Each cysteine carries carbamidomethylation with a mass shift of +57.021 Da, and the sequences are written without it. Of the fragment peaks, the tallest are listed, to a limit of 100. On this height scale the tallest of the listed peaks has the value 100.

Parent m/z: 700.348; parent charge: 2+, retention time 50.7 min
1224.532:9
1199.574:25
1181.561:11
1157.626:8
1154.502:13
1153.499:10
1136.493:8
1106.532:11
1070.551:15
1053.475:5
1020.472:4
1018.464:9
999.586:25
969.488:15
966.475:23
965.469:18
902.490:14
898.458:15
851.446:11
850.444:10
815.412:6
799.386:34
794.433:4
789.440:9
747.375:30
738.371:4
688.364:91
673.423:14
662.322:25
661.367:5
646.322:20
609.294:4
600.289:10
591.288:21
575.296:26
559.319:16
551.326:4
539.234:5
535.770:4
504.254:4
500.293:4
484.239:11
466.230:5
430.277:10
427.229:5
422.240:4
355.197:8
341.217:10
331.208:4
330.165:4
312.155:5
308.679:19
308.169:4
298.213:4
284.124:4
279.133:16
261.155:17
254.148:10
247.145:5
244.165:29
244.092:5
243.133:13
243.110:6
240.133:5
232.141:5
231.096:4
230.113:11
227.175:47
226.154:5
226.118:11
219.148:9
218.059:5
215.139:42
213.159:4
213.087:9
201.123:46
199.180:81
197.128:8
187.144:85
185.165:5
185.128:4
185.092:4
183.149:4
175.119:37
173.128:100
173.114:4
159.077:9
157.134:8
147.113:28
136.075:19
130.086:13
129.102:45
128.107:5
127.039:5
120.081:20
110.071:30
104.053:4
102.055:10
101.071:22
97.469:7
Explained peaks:
  147.113 y1
  261.155 y2
  504.254 y4
  591.288 y5
  662.322 y6
  799.386 y7
  898.458 y8
  969.488 y9
  1070.551 y10
  535.770 y10²⁺
  1199.574 y11
  600.289 y11²⁺
  201.123 b2
  330.165 b3
  738.371 b7
  129.102 y1-H2O
  130.086 y1-NH3
  1181.561 y11-H2O
  312.155 b3-H2O
  484.239 b5-H2O
  173.128 a2
  308.169 AVH internal
  102.055 imm(E)
  110.071 imm(H)
Call: TVETAVHASGWNK
Confidence: 0.99
Competing matches: none in contention
Modified residues: none; Elemental formula: C61H94N18O20; Theoretical neutral mass: 1398.6892 Da; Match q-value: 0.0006; Source protein: Bcl-2-like protein 13 (Bcl2l13, P59017); Protein's organism: Mus musculus; Cleavage: one end was not made by the enzyme; Stretches of unproven order: T1-V2, G10-W11

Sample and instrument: Source species: Mus musculus. Sample conditions: genotype: wild type. The proteins had been digested by trypsin. Instrument: Q Exactive Plus; fragmentation: HCD.